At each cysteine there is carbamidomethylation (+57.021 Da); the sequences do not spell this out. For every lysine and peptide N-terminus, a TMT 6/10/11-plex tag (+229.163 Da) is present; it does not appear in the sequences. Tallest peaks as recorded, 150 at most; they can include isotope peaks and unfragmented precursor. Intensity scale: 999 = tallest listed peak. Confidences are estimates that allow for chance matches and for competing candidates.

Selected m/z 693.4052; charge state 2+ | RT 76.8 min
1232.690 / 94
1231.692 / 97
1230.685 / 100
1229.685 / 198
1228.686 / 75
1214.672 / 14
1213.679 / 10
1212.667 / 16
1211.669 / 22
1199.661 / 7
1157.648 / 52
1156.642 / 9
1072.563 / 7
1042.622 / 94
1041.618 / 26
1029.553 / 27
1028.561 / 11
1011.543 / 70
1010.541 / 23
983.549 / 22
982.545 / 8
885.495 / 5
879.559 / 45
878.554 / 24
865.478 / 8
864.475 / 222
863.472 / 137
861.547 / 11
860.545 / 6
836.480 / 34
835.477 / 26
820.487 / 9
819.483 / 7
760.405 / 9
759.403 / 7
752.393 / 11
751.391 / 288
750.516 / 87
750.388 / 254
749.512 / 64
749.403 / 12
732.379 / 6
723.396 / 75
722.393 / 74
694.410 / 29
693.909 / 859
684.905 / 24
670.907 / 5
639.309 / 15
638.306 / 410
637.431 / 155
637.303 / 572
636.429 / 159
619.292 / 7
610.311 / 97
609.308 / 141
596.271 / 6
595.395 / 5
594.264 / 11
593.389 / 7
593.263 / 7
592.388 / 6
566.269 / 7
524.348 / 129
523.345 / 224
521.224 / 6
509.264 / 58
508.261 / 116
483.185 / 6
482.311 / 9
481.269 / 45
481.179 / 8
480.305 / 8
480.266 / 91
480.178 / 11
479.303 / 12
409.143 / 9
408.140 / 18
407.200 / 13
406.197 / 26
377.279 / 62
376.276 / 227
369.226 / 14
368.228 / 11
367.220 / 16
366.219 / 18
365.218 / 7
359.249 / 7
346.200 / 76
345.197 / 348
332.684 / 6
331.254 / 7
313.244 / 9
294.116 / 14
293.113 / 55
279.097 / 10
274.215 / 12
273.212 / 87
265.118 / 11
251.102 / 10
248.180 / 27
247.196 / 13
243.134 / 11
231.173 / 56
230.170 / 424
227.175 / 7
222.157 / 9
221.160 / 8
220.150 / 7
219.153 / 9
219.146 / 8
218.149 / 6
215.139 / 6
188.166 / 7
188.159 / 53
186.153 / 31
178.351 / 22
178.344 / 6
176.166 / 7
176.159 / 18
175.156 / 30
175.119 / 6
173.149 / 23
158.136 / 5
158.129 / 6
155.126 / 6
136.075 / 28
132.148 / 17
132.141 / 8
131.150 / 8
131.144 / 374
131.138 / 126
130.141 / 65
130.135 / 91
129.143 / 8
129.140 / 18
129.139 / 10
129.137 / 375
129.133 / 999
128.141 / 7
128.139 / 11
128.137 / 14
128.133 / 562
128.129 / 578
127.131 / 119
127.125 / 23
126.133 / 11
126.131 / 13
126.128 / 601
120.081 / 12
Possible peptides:
- DYEILFK, high
Elemental formula: C61[13C]8H106N10[15N]2O17
Calculated monoisotopic mass: 1384.8008 Da
Precursor error: -3.6 ppm
Intensity explained: 70%
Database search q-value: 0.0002
Protein: Gamma-glutamyl hydrolase (GGH, Q92820)
Residues: 82-88
Neutral mass: 1384.796 Da
Order not shown by the fragments: none
Peak annotations: 120.08 F immonium; 126.13 reporter; 126.13 reporter; 126.13 reporter; 127.13 reporter; 127.13 reporter; 128.13 reporter; 128.13 reporter; 128.14 reporter; 128.14 reporter; 128.14 reporter; 129.13 reporter; 129.14 reporter; 129.14 reporter; 129.14 reporter; 129.14 reporter; 130.14 reporter; 130.14 reporter; 131.14 reporter; 131.14 reporter; 131.15 reporter; 132.14 reporter isotope; 132.15 reporter isotope; 136.08 Y immonium; 215.14 EI-CO internal; 227.18 IL internal; 230.17 whole tag; 231.17 whole tag isotope; 243.13 EI internal; 265.12 YE-CO internal; 293.11 YE internal; 294.12 YE internal isotope; 345.20 b1+; 346.20 b1+ isotope; 359.25 y1-NH3+; 376.28 y1+; 377.28 y1+ isotope; 406.20 YEI internal; 407.20 YEI internal isotope; 480.27 a2+; 481.27 a2+ isotope; 508.26 b2+; 509.26 b2+ isotope; 523.35 y2+; 524.35 y2+ isotope; 609.31 a3+; 610.31 a3+ isotope; 619.29 b3-H2O+; 636.43 y3+; 637.30 b3+; 638.31 b3+ isotope; 639.31 b3+ 2nd isotope; 722.39 a4+; 732.38 b4-H2O+; 749.51 y4+; 750.39 b4+; 835.48 a5+; 860.55 y5-H2O+; 863.47 b5+; 878.55 y5+; 982.55 a6+; 1010.54 b6+; 1041.62 y6+

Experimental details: Organisms in this study: Homo sapiens and Mus musculus. Enzymatic digestion was performed using trypsin. The mass spectrometer used was LTQ Orbitrap, with HCD as the fragmentation method.